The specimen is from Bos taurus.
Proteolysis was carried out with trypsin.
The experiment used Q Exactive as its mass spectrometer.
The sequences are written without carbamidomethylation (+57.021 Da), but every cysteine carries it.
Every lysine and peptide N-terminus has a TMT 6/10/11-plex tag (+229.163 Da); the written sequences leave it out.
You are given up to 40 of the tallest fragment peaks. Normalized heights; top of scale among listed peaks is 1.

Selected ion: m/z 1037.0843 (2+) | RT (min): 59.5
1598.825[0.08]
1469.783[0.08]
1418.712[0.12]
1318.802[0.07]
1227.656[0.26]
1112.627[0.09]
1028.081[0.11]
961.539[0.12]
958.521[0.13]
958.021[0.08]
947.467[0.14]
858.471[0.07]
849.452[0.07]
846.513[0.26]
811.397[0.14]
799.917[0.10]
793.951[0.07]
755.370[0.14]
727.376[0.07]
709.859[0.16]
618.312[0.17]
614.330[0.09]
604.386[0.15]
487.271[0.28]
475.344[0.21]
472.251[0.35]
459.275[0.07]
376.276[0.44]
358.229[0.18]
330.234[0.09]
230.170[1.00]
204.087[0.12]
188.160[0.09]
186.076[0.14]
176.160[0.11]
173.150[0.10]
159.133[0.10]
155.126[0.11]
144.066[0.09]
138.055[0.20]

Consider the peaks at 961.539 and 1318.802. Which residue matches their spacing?
A residue mass of 357.258, that of lysine (K) with a TMT 6/10/11-plex tag, matches the observed gap of 357.263.

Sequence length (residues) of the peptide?
Residue count: 11.

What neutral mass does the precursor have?
Multiplying (m/z − 1.00728) by 2 gives a neutral mass of 2072.154 Da.

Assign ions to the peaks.
230.17 cleaved tag; 330.23 a1; 358.23 b1; 376.28 y1; 459.28 a2; 475.34 y2; 487.27 b2; 604.39 y3; 614.33 b6 2+; 618.31 b3; 727.38 a4; 755.37 b4; 793.95 y9 2+; 799.92 b9 2+; 846.51 y5; 849.45 b10 2+; 858.47 y10 2+; 961.54 y6; 1028.08 prec-H2O 2+; 1112.63 b5; 1227.66 b6; 1318.80 y7; 1469.78 b8; 1598.83 b9

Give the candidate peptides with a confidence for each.
QEMHKDLEEVK - almost certain

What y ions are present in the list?
y1, y2, y3, y5, y6, y7, y9 and y10.

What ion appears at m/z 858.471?
m/z 858.471 represents y10 2+, namely the last 10 residues (EMHKDLEEVK), charge 2+.